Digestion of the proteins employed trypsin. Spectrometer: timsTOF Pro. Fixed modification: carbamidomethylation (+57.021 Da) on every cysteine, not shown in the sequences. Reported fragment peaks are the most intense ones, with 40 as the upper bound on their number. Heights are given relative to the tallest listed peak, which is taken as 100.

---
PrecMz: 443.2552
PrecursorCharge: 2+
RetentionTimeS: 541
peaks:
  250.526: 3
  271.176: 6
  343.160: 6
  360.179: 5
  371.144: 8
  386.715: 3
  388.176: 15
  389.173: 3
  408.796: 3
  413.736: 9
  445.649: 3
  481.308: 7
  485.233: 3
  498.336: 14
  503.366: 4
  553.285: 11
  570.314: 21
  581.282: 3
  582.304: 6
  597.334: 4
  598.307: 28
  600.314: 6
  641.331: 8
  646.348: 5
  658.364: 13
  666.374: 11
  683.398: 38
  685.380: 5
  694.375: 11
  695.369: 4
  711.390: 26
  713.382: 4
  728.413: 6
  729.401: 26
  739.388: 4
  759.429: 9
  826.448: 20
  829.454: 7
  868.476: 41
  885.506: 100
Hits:
#1 RACPLLR (prob. 0.99)
Molecular formula: C37H68N14O9S | Matched intensity: 61% | Bonds covered: 5 of 6 | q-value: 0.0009 | Protein: Putative keratin-associated protein (A0A8K1W198)
Peak annotations:
* 271.176 = y2-17
* 360.179 = a3
* 371.144 = b3-17
* 388.176 = b3
* 481.308 = y4-17
* 498.336 = y4
* 570.314 = a5
* 581.282 = b5-17
* 598.307 = b5
* 658.364 = y5
* 683.398 = a6
* 711.390 = b6
* 729.401 = y6
* 885.506 = prec